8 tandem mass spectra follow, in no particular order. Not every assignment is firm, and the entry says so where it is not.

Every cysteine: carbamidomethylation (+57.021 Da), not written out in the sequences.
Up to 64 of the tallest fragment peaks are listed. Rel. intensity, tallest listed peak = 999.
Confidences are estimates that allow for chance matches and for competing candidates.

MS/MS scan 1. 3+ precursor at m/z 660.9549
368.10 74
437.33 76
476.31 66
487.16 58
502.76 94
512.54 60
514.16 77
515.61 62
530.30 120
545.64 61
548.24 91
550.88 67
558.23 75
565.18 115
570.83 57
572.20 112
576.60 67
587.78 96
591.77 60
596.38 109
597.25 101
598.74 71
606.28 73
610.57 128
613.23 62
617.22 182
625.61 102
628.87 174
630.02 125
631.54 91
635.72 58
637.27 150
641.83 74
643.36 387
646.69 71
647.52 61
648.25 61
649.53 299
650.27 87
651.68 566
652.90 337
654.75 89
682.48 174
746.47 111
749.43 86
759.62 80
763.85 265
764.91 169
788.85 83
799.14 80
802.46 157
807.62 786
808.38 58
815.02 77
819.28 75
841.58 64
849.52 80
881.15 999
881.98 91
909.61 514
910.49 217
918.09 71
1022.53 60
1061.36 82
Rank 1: YGFSYTEEAYHEELDK (confident, 99%)
Modifications: none | Share of listed intensity explained: 34% | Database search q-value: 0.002
Fragment matches: 368.10 -> b3, 502.76 -> y8^2+, 587.78 -> y14^3+, 606.28 -> b10^2+, 682.48 -> y11^2+, 763.85 -> y12^2+, 807.62 -> y13^2+, 881.15 -> y14^2+, 909.61 -> y15^2+, 918.09 -> b15^2+

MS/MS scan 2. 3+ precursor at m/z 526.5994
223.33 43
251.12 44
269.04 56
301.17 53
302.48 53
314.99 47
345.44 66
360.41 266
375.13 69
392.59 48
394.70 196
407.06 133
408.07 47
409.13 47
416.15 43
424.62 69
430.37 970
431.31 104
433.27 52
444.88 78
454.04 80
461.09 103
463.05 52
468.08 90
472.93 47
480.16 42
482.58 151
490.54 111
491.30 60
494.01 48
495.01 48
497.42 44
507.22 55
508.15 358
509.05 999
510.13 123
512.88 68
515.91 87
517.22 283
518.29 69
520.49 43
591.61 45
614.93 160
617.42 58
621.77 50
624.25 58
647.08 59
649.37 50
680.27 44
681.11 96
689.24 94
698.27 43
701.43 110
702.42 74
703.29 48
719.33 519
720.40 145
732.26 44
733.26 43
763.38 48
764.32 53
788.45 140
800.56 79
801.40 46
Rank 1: ISMPIM(ox)VAPTAM(ox)QR (leaning, 65%); alternatively ISM(ox)PIMVAPTAM(ox)QR (doubtful, 25%)
The doubt is over which residue is modified.
Fragment matches, taking the likeliest candidate: 360.41 -> y6^2+, 394.70 -> b7^2+, 430.37 -> b8^2+, 614.93 -> y11-18^2+, 689.24 -> b6 or y12^2+, 701.43 -> y6-18, 719.33 -> y6, 720.40 -> y6 M+1, 788.45 -> b7

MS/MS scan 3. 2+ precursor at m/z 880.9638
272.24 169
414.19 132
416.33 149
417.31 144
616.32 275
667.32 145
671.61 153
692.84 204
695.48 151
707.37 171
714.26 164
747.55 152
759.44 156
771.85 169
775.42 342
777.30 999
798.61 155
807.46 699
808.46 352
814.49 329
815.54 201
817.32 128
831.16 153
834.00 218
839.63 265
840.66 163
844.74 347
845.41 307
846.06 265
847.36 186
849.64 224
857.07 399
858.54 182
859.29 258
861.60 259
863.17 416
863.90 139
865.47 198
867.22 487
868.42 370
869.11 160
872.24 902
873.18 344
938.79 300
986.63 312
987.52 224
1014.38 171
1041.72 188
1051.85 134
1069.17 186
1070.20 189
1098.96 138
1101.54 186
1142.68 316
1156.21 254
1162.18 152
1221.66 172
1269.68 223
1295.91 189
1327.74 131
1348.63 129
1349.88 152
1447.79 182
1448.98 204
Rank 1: GTLTM(ox)VGVEQIGTSVPR (fairly confident, 90%)
Modifications: oxidation on M5 | Share of listed intensity explained: 16% | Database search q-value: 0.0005
Fragment matches: 272.24 -> y2 or b3, 616.32 -> y6, 775.42 -> b8, 872.24 -> precursor-18^2+, 986.63 -> y9, 987.52 -> y9 M+1, 1142.68 -> y11

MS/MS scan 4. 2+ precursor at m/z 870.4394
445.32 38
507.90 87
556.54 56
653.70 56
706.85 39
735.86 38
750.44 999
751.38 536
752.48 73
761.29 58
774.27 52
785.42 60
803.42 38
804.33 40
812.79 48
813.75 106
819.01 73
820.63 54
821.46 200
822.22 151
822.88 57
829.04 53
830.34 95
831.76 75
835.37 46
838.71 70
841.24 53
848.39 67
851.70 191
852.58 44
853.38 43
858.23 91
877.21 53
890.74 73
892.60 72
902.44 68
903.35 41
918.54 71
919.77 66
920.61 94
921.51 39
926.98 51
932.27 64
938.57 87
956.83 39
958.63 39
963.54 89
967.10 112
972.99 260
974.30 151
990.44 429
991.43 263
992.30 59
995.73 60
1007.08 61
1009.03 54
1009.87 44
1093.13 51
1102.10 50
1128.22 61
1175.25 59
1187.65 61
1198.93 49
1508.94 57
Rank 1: DIAFENSAAAPPPGAVGR (fairly confident, 90%)
Modifications: none | Share of listed intensity explained: 44% | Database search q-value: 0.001
Fragment matches: 750.44 -> y8, 751.38 -> y8 M+1, 803.42 -> y9-18, 821.46 -> y9, 830.34 -> b8-18, 848.39 -> b8, 892.60 -> y10, 902.44 -> b9-17, 903.35 -> b9-17 M+1, 963.54 -> y11, 990.44 -> b10, 991.43 -> b10 M+1

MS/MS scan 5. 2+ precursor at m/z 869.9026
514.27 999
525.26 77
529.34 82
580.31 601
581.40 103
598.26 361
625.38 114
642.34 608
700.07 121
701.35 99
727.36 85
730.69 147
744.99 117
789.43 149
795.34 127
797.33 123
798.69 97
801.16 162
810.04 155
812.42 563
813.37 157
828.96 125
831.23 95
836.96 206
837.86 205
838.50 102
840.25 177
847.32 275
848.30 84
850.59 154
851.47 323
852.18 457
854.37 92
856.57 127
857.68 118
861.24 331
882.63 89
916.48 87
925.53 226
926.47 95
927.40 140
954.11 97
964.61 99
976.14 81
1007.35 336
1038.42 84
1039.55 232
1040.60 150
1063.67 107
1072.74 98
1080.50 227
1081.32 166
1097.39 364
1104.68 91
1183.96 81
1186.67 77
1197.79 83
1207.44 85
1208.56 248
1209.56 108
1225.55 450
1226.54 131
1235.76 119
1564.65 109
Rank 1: YDNCFNLGIQPQNR (confident, 99%)
Modifications: only the fixed ones | Share of listed intensity explained: 47% | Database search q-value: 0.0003
Fragment matches: 514.27 -> y4, 525.26 -> a4, 642.34 -> y5, 797.33 -> b6-17, 812.42 -> y7, 813.37 -> y7 M+1, 861.24 -> precursor-18^2+, 925.53 -> y8, 926.47 -> y8 M+1, 927.40 -> b7, 1039.55 -> y9, 1040.60 -> y9 M+1, 1080.50 -> b9-17, 1081.32 -> b9-17 M+1, 1097.39 -> b9, 1186.67 -> y10, 1207.44 -> b10-18, 1208.56 -> b10-17, 1209.56 -> b10-17 M+1, 1225.55 -> b10, 1226.54 -> b10 M+1, 1564.65 -> b13

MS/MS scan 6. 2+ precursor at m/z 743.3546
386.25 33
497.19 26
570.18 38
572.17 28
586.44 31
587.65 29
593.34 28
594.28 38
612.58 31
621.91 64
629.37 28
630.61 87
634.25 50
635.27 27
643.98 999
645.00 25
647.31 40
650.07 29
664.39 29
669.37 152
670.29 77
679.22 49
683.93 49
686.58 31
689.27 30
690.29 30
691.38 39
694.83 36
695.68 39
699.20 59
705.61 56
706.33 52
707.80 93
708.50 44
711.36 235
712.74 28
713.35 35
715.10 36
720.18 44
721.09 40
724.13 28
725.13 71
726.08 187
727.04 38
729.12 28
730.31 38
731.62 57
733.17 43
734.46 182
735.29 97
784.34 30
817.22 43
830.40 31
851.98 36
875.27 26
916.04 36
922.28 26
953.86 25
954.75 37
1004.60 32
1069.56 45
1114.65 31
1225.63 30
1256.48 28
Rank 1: M(ox)VGLDDGLPADNPR (fairly confident, 90%)
Modifications: oxidation on M1 | Share of listed intensity explained: 14% | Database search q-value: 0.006
Fragment matches: 386.25 -> y3, 572.17 -> y5, 629.37 -> b6-18, 647.31 -> b6, 669.37 -> y6, 670.29 -> y6 M+1, 734.46 -> precursor-18^2+, 1069.56 -> y10

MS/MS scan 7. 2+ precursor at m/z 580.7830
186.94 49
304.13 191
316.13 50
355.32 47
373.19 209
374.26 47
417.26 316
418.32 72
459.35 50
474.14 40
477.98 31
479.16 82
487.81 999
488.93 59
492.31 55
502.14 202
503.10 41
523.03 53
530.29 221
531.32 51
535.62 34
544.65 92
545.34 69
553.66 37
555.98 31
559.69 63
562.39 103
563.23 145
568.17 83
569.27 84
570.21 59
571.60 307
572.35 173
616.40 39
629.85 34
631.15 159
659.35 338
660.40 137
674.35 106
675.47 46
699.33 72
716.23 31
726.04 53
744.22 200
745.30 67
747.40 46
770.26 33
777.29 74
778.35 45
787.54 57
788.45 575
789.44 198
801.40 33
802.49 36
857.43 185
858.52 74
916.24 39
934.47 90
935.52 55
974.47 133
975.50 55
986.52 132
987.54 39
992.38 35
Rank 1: DAWEEIIER (confident, 99%)
Modifications: none | Share of listed intensity explained: 68% | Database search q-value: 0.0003
Fragment matches: 304.13 -> y2, 373.19 -> b3, 374.26 -> b3 M+1, 417.26 -> y3, 418.32 -> y3 M+1, 474.14 -> a4, 487.81 -> y7^2+, 502.14 -> b4, 503.10 -> b4 M+1, 530.29 -> y4, 531.32 -> y4 M+1, 571.60 -> precursor-18^2+, 631.15 -> b5, 659.35 -> y5, 660.40 -> y5 M+1, 744.22 -> b6, 745.30 -> b6 M+1, 788.45 -> y6, 789.44 -> y6 M+1, 857.43 -> b7, 858.52 -> b7 M+1, 974.47 -> y7, 975.50 -> y7 M+1, 986.52 -> b8, 987.54 -> b8 M+1

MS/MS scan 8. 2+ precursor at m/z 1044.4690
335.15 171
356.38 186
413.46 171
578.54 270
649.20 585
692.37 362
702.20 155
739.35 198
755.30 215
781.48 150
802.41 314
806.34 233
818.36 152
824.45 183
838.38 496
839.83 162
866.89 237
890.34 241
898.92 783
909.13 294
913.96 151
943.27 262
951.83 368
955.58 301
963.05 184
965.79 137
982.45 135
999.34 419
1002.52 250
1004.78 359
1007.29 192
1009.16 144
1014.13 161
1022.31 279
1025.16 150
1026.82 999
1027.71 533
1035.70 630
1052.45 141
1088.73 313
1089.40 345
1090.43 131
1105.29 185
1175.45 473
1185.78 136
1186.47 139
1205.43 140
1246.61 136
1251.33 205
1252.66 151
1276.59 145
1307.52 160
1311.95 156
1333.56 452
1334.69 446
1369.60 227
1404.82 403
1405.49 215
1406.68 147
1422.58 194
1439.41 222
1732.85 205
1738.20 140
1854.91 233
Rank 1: QYYGTAASASSYGGYGGNVSK (fairly confident, 90%)
Modifications: none | Share of listed intensity explained: 31% | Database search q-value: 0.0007
Fragment matches: 755.30 -> b7, 781.48 -> y8, 824.45 -> b8-18, 838.38 -> y9, 898.92 -> y19^2+, 982.45 -> b10-18, 1035.70 -> precursor-18^2+, 1088.73 -> y11, 1175.45 -> y12, 1246.61 -> y13, 1307.52 -> b13, 1333.56 -> y14, 1334.69 -> y14 M+1, 1404.82 -> y15, 1854.91 -> b19

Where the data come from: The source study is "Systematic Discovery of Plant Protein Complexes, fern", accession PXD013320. Origin (species): Ceratopteris richardii. Peptides were generated by digestion with trypsin. MS/MS acquired on Orbitrap Fusion. Expect fragment mass errors of up to 0.5 m/z.